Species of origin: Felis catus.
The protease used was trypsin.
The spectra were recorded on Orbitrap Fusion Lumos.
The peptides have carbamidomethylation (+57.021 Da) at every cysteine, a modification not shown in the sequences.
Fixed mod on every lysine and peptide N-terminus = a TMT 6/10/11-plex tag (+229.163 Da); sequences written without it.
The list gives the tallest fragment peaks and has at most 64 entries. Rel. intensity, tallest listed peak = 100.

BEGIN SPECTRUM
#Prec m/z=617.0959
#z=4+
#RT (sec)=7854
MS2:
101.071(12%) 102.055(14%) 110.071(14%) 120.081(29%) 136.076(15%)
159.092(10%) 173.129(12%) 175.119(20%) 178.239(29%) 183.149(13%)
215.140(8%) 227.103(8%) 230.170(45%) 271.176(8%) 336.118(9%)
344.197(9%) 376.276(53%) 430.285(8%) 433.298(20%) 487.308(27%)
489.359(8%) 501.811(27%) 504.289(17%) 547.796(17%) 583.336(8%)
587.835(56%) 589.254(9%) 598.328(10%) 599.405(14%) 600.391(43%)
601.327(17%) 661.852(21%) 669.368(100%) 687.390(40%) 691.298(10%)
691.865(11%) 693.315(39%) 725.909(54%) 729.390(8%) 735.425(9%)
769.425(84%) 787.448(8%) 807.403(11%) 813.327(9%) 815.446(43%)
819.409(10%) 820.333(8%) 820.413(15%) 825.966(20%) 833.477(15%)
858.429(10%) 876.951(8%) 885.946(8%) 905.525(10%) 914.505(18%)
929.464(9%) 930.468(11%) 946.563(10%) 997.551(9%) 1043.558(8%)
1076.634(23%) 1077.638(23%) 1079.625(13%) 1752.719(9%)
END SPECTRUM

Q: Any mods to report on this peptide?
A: No, none to report.

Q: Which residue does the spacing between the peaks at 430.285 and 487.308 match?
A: The gap equals 57.023 and corresponds to glycine (G), which has a residue mass of 57.021.

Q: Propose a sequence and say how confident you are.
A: SLGEAQLSLYGDVEELKR (confident)

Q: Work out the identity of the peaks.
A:
101.07 → imm. Q
102.06 → imm. E
136.08 → imm. Y
175.12 → y1
230.17 → tag ion
336.12 → YGD internal
430.29 → b2
487.31 → b3
501.81 → y6^2+
587.84 → y8^2+
600.39 → ELK internal
669.37 → y9^2+
687.39 → b5
725.91 → y10^2+
769.43 → y11^2+
787.45 → a6
815.45 → b6
825.97 → y12^2+
997.55 → b8-H2O